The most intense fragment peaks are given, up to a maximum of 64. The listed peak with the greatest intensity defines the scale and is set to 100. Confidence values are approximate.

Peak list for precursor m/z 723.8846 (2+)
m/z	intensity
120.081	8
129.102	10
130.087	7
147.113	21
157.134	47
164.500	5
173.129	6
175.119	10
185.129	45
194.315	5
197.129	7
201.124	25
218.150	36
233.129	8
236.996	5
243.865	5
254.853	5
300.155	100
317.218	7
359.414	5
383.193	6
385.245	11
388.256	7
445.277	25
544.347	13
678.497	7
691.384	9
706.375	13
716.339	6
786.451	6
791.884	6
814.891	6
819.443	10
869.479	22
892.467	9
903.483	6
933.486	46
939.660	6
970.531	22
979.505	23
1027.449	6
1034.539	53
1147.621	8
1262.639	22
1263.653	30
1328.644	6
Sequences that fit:
#1 IADLTNQM(+15.99)VGAVAK (confidence 99%)
PTMs: oxidation on M8
Elemental formula: C61H107N17O21S
Mass error: -0.1 ppm
Cleavages seen: 12 of 13
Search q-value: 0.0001
Protein match: Glutamate--ammonia ligase (glnN, P77970)
Protein's organism: Synechocystis sp.
Measured neutral mass: 1445.755 Da
Residues the ladder does not order: I1-A2
Marked peaks: {"129.102": "y1-H2O", "130.087": "y1-NH3", "147.113": "y1", "157.134": "a2", "185.129": "b2", "201.124": "y2-NH3", "218.150": "y2", "300.155": "b3", "317.218": "y3", "388.256": "y4", "445.277": "y5", "544.347": "y6", "691.384": "y7", "819.443": "y8", "933.486": "y9", "970.531": "y10-CH4SO", "1034.539": "y10", "1147.621": "y11", "1262.639": "y12", "1263.653": "y12 isotope"}

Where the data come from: This sample is of Synechocystis sp. PCC 6803 substr. GT-I origin. Conditions of this sample: strain: PCC 6803 substrain GT-I; material: cells; medium: BG-11; setting: turbidostat photobioreactor, artificial day-night light regime, 7% CO2. Protein digestion was performed with trypsin. Mass spectrometer: Q Exactive HF. Fragmentation method: HCD.